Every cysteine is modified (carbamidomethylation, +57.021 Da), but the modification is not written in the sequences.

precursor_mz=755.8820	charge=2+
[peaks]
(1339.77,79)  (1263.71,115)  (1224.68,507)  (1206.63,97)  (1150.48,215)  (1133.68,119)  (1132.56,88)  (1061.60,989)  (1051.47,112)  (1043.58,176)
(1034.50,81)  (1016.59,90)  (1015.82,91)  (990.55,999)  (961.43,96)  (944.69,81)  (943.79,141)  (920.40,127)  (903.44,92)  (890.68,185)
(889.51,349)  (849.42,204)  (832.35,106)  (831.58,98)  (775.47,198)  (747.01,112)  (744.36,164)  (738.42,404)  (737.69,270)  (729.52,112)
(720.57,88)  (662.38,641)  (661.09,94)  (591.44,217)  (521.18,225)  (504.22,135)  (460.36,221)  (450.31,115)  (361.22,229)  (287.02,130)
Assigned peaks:
ion	m/z
y9	990.55
y10	1061.60
y6	662.38
y11	1224.68
y8	889.51
y3	361.22
b5	521.18
y4	460.36
y5	591.44
b11	1150.48
b8	849.42
y7	775.47
y8 iso1	890.68
y10-H2O	1043.58
b5-NH3	504.22
b3	287.02
b9	920.40
b12	1263.71
b10	1051.47
p-H2O++	747.01
b8-NH3	832.35
y11-H2O	1206.63
b9-NH3	903.44
b11-H2O	1132.56
b10-NH3	1034.50
y12	1339.77
Best candidate: NGDYATNIAMVLTK
Certainty: 99%
Competing matches: none close
Modifications: none
Theoretical neutral mass: 1509.7497 Da
Cleavages seen: 11 of 13
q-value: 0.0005
Source protein: Arginine--tRNA ligase (argS, A6QER9)
Position in protein: 41-54
Protein's organism: Staphylococcus aureus
Residues whose order the peaks leave open: N1-G2, T13-K14

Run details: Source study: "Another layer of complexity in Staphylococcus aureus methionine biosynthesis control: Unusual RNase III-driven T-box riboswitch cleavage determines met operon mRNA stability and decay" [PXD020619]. Material from Staphylococcus aureus subsp. aureus str. Newman was analysed. Experimental condition: strain: Newman; material: cells; medium: chemically defined medium without methionine; treatment: methionine addition after methionine deprivation; dose: 10 mM methionine. Peptides were produced with trypsin as the protease. MS2 resolution: low (0.5 m/z tolerance).